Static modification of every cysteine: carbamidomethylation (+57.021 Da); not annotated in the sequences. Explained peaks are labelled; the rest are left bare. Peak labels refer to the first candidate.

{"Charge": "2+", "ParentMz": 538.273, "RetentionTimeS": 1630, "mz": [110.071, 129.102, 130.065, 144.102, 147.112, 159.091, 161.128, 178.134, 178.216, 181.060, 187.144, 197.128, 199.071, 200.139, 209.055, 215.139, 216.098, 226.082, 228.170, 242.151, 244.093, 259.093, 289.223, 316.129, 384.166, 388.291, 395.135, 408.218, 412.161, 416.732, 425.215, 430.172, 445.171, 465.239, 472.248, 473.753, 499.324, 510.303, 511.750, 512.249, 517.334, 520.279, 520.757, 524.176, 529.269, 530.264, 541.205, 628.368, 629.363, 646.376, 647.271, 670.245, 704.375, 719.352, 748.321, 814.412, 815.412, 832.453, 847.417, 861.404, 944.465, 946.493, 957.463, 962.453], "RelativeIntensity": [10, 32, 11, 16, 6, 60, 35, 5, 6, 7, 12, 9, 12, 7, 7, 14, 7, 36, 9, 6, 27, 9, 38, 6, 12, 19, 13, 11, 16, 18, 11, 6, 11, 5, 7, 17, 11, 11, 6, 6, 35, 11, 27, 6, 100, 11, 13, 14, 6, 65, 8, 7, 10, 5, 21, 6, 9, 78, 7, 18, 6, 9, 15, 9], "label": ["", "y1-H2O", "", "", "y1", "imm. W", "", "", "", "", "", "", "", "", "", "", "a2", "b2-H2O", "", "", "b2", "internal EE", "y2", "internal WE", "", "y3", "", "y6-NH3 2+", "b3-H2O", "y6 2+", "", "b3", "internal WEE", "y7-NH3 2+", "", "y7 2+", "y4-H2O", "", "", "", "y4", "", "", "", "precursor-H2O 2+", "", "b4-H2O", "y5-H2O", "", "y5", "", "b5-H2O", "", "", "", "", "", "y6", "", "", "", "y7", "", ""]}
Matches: {"ENWEEVK[Methyl]K": 0.70, "ENWEEVKK[Methyl]": 0.20}
From protein: Retinoid isomerohydrolase (RPE65, Q16518)
Protein positions: 348-355
Protein's organism: Homo sapiens
Measured neutral mass: 1074.531 Da

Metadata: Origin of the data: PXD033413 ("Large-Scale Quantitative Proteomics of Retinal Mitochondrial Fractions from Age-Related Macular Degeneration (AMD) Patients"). The specimen is from Homo sapiens. Conditions of this sample: material: retinal pigment epithelium, organelle-enriched fraction; clinical group: no AMD (Minnesota Grading System stage 1). The digest was prepared with trypsin. Instrument used: Orbitrap Fusion Lumos.